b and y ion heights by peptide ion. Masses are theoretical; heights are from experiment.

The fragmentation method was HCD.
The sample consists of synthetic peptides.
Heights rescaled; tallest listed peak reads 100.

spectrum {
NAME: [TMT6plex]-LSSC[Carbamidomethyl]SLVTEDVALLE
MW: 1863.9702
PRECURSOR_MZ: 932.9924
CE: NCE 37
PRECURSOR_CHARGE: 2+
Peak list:
148.06 <6.0> [y1]
261.14 <15.0> [y2]
343.25 <11.0> [b1]
430.29 <3.0> [b2]
517.32 <4.0> [b3]
677.35 <12.0> [b4]
764.38 <48.0> [b5]
877.47 <99.0> [b6]
976.53 <100.0> [b7]
1077.58 <11.0> [b8]
1206.62 <7.0> [b9]
1321.65 <30.0> [b10]
1420.72 <4.0> [b11]
1491.76 <4.0> [b12]
}

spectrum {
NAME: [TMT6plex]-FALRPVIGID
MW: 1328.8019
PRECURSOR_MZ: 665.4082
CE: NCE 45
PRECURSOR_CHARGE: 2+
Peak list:
134.04 <3.1> [y1]
247.13 <15.4> [y2]
304.15 <4.6> [y3]
377.24 <60.0> [b1]
407.76 <6.2> [b5^2]
417.23 <7.7> [y4]
448.28 <100.0> [b2]
457.29 <13.8> [b6^2]
513.84 <7.7> [b7^2]
516.30 <4.6> [y5]
542.35 <20.0> [b8^2]
561.36 <60.0> [b3]
613.36 <13.8> [y6]
717.46 <3.1> [b4]
769.46 <7.7> [y7]
882.54 <7.7> [y8]
953.58 <16.9> [y9]
1083.69 <3.1> [b8]
}

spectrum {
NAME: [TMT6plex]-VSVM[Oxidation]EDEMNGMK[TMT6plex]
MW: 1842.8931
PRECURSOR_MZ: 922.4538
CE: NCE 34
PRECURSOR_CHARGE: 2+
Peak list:
329.24 <100.0> [b1]
376.28 <75.0> [y1]
416.27 <58.0> [b2]
507.32 <14.0> [y2]
515.34 <43.0> [b3]
564.34 <41.0> [y3]
662.37 <8.0> [b4]
678.38 <22.0> [y4]
791.42 <7.0> [b5]
809.42 <26.0> [y5]
906.44 <20.0> [b6]
938.46 <45.0> [y6]
1035.49 <6.0> [b7]
1053.49 <12.0> [y7]
1182.53 <13.0> [y8]
1329.57 <6.0> [y9]
1515.67 <7.0> [y11]
}

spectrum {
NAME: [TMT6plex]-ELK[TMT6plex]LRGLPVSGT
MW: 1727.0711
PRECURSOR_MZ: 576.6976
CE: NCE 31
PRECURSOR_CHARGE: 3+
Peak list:
120.07 <54.4> [y1]
177.09 <38.0> [y2]
264.12 <12.7> [y3]
359.21 <8.9> [b1]
415.28 <5.1> [b3^2]
460.24 <19.0> [y5]
471.82 <5.1> [b4^2]
549.87 <19.0> [b5^2]
573.32 <2.5> [y6]
578.38 <8.9> [b6^2]
628.90 <2.5> [y10^2]
634.93 <34.2> [b7^2]
683.45 <17.7> [b8^2]
685.44 <11.4> [y11^2]
732.99 <100.0> [b9^2]
776.50 <59.5> [b10^2]
805.01 <43.0> [b11^2]
899.53 <1.3> [y9]
}

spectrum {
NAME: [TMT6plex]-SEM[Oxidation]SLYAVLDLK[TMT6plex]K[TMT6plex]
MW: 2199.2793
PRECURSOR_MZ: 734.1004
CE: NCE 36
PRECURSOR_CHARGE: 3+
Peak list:
317.20 <8.0> [b1]
367.27 <4.0> [y2^2]
376.28 <35.0> [y1]
423.81 <100.0> [y3^2]
446.24 <14.0> [b2]
481.33 <11.0> [y4^2]
537.87 <14.0> [y5^2]
587.40 <8.0> [y6^2]
593.28 <2.0> [b3]
622.92 <10.0> [y7^2]
680.31 <7.0> [b4]
704.45 <10.0> [y8^2]
760.99 <13.0> [y9^2]
793.40 <12.0> [b5]
804.51 <13.0> [y10^2]
913.01 <6.0> [b12^2]
942.55 <2.0> [y12^2]
956.46 <7.0> [b6]
961.64 <22.0> [y4]
1027.50 <10.0> [b7]
1074.73 <21.0> [y5]
1126.57 <6.0> [b8]
1173.80 <9.0> [y6]
1244.83 <8.0> [y7]
1354.68 <9.0> [b10]
1407.90 <6.0> [y8]
}

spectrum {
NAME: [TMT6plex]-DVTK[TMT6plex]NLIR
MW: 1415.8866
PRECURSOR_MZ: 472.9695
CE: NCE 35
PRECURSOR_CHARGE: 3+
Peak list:
175.12 <84.6> [y1]
345.20 <23.1> [b1]
444.27 <7.7> [b2]
451.79 <30.8> [b4^2]
487.32 <7.7> [y6^2]
508.81 <100.0> [b5^2]
536.86 <38.5> [y7^2]
565.35 <76.9> [b6^2]
621.89 <38.5> [b7^2]
}

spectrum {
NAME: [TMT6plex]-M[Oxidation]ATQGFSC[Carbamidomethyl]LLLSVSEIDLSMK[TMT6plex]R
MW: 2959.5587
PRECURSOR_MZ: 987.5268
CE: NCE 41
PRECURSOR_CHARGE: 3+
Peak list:
175.12 <40.0> [y1]
377.21 <15.0> [b1]
432.27 <53.0> [y5^2]
549.29 <14.0> [b3]
654.36 <19.0> [y9^2]
677.35 <27.0> [b4]
734.37 <67.0> [b5]
750.45 <16.0> [y4]
863.53 <100.0> [y5]
881.44 <21.0> [b6]
968.47 <21.0> [b7]
978.56 <31.0> [y6]
1091.64 <26.0> [y7]
1128.50 <27.0> [b8]
1220.69 <20.0> [y8]
1241.59 <12.0> [b9]
1307.72 <55.0> [y9]
1406.79 <17.0> [y10]
1493.82 <60.0> [y11]
1606.90 <27.0> [y12]
1719.99 <17.0> [y13]
}

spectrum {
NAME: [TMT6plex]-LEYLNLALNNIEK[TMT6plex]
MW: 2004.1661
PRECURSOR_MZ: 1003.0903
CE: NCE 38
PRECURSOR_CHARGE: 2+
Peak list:
343.25 <46.0> [b1]
376.28 <87.0> [y1]
472.30 <100.0> [b2]
505.32 <48.0> [y2]
618.40 <18.0> [y3]
635.36 <69.0> [b3]
732.45 <21.0> [y4]
748.44 <47.0> [b4]
846.49 <32.0> [y5]
862.49 <76.0> [b5]
959.57 <27.0> [y6]
975.57 <44.0> [b6]
1030.61 <27.0> [y7]
1046.61 <41.0> [b7]
1143.69 <8.0> [y8]
1159.69 <13.0> [b8]
1257.74 <11.0> [y9]
1273.74 <6.0> [b9]
1370.82 <8.0> [y10]
1387.78 <5.0> [b10]
1500.86 <2.0> [b11]
1533.88 <3.0> [y11]
1629.90 <2.0> [b12]
1662.93 <2.0> [y12]
}

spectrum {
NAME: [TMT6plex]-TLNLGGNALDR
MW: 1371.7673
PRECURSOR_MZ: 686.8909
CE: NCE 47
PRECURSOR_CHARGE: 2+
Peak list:
175.12 <100.0> [y1]
290.15 <7.0> [y2]
323.17 <1.0> [y6^2]
331.22 <42.0> [b1]
403.23 <4.0> [y3]
444.30 <18.0> [b2]
474.27 <4.0> [y4]
558.34 <33.0> [b3]
588.31 <1.0> [y5]
645.33 <2.0> [y6]
671.43 <6.0> [b4]
702.35 <4.0> [y7]
728.45 <5.0> [b5]
785.47 <7.0> [b6]
815.44 <2.0> [y8]
899.51 <6.0> [b7]
929.48 <2.0> [y9]
1042.56 <1.0> [y10]
}

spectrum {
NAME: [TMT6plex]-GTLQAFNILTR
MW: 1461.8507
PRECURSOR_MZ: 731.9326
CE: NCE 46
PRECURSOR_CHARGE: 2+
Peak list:
175.12 <70.0> [y1]
276.17 <13.0> [y2]
287.19 <23.0> [b1]
388.24 <50.0> [b2]
389.25 <14.0> [y3]
501.32 <54.0> [b3]
502.33 <15.0> [y4]
616.38 <6.0> [y5]
629.38 <100.0> [b4]
700.42 <84.0> [b5]
763.45 <5.0> [y6]
834.48 <7.0> [y7]
847.49 <25.0> [b6]
961.53 <32.0> [b7]
962.54 <17.0> [y8]
1074.61 <1.0> [b8]
1075.63 <5.0> [y9]
1176.67 <1.0> [y10]
}

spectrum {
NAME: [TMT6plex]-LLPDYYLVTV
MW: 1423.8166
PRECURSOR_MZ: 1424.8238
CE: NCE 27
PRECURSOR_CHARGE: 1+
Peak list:
343.25 <19.0> [b1]
456.34 <75.0> [b2]
553.39 <2.0> [b3]
668.42 <59.0> [b4]
831.48 <28.0> [b5]
969.49 <11.0> [y8]
994.54 <50.0> [b6]
1082.58 <6.0> [y9]
1107.63 <76.0> [b7]
1206.70 <100.0> [b8]
1307.74 <26.0> [b9]
}